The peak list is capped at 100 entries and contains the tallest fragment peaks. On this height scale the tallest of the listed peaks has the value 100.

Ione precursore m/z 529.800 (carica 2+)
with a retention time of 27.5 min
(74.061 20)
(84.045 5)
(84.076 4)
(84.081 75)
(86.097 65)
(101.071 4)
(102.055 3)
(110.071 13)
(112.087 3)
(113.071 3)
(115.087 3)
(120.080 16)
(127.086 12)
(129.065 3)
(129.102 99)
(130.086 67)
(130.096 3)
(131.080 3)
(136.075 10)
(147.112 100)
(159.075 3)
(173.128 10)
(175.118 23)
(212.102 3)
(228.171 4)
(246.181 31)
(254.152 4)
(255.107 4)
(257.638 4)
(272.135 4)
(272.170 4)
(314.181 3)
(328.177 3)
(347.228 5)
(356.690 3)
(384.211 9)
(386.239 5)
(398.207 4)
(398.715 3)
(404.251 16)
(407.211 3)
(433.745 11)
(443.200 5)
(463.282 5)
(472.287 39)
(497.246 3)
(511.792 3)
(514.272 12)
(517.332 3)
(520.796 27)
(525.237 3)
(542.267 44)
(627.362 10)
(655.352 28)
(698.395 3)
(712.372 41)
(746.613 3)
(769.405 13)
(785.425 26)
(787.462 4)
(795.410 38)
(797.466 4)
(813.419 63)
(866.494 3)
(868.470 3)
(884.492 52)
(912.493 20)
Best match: DRGNVLGTVK, probability 99%
PTMs: none | Explained intensity: 83% | Bond coverage: 8 of 9 | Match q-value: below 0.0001 | Protein match: DH domain-containing protein (DPMN_124233, A0A9D4JS03) | Protein's organism: Dreissena polymorpha | Observed mass: 1057.585 Da
Fragment annotation: imm T (74.061); imm K-17 (84.081); imm L/I (86.097); imm R-17 (112.087); y_1-18 (129.102); y_1-17 (130.086); int(GT-28) (131.080); y_1 (147.112); int(GT) (159.075); y_2-18 (228.171); y_2 (246.181); b_2-17 (255.107); b_2 (272.135); b_6^2+ (328.177); y_3 (347.228); b_7^2+ (356.690); y_4-18 (386.239); b_8-18^2+ (398.207); y_4 (404.251); b_8^2+ (407.211); b_4 (443.200); y_9-18^2+ (463.282); y_9^2+ (472.287); a_5 (514.272); y_5 (517.332); parent-18^2+ (520.796); b_5-17 (525.237); b_5 (542.267); b_6 (655.352); b_7 (712.372); a_8 (785.425); y_8 (787.462); b_8-18 (795.410); b_8 (813.419); a_9 (884.492); b_9 (912.493)

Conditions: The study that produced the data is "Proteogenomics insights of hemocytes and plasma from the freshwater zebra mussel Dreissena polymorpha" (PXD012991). The sample is from Dreissena polymorpha. Digestion: trypsin. Mass spectrometer: Q Exactive.